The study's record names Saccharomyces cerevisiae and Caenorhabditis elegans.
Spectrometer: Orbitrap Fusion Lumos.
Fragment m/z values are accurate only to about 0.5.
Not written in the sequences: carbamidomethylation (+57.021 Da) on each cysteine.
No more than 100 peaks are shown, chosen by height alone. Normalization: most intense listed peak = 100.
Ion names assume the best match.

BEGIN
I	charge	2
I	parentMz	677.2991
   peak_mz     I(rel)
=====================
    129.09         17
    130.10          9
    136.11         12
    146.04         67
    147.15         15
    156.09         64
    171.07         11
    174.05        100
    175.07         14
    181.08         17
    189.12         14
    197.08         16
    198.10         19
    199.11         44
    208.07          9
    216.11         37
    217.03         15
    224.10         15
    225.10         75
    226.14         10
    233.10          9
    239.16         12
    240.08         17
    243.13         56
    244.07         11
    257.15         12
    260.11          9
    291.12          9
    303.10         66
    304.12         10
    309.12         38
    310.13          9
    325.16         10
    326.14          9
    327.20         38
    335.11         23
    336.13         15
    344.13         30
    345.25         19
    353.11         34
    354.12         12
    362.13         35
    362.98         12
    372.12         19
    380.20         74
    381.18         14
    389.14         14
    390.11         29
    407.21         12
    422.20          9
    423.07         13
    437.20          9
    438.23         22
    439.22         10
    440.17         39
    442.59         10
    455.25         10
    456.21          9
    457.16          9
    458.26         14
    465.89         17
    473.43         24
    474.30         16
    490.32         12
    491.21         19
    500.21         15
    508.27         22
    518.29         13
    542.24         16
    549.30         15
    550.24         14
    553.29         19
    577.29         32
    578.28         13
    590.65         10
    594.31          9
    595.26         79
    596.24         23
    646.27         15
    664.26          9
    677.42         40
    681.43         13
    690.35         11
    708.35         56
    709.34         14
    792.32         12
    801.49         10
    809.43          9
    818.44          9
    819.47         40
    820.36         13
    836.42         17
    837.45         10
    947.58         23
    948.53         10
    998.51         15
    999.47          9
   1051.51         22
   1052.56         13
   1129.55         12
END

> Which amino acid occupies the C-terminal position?
H, histidine.

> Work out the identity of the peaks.
156.09 -> y1; 243.13 -> y2; 380.20 -> y3; 508.27 -> y4; 595.26 -> y5; 708.35 -> y6; 836.42 -> y7; 1051.51 -> y9; 174.05 -> b1; 303.10 -> b2; 390.11 -> b3; 518.29 -> b4; 646.27 -> b5; 225.10 -> y2-H2O; 491.21 -> y4-NH3; 690.35 -> y6-H2O; 372.12 -> b3-H2O; 500.21 -> b4-H2O; 146.04 -> a1; 362.13 -> a3; 381.18 -> y3 M+1; 596.24 -> y5 M+1; 709.34 -> y6 M+1; 837.45 -> y7 M+1; 1052.56 -> y9 M+1

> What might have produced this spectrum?
(ac)-MESQQLSQHSH [99%]